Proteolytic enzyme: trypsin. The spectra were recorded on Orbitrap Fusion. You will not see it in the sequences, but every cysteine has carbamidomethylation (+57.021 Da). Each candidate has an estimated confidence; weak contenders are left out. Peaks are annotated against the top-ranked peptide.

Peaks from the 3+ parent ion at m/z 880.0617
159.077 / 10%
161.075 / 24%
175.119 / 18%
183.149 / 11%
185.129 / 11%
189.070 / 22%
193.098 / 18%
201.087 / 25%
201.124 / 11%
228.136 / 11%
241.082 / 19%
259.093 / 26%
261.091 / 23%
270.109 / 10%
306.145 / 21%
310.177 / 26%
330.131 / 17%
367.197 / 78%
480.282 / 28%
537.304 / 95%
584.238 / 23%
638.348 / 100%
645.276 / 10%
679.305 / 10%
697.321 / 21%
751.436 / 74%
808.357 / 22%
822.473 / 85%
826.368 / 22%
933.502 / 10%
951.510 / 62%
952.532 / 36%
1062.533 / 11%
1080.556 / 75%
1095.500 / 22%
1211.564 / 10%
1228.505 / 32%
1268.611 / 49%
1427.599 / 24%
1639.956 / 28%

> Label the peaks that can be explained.
- y2, 310.177
- y3, 367.197
- y4, 480.282
- y5, 537.304
- y6, 638.348
- y7, 751.436
- y8, 822.473
- y9, 951.510
- y10, 1080.556
- y12, 1268.611
- b3, 306.145
- b5, 584.238
- b6, 697.321
- b7, 826.368
- b11, 1228.505
- b14, 1427.599
- y9-H2O, 933.502
- b6-H2O, 679.305
- b7-H2O, 808.357
- internal-GT, 159.077
- internal-GM-CO, 161.075
- internal-AL, 185.129
- internal-GM, 189.070
- internal-EA, 201.087
- internal-GLG, 228.136
- internal-EE-H2O, 241.082
- internal-EE, 259.093
- internal-ME, 261.091
- internal-EEA, 330.131

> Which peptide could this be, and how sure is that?
- FGTYDLEEGTDAAGMEEALTGLGYK (prob. 90%)

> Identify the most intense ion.
m/z 638.348 is due to y6, that is, the last 6 residues (TGLGYK), charge 1+.

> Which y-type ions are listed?
y2, y3, y4, y5, y6, y7, y8, y9, y10 and y12.

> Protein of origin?
Glutathione hydrolase proenzyme (ggt, Q5LVR7, Ruegeria pomeroyi), residues 539 to 563.

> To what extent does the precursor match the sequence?
Error -6.0 ppm vs. calculated m/z 880.0670.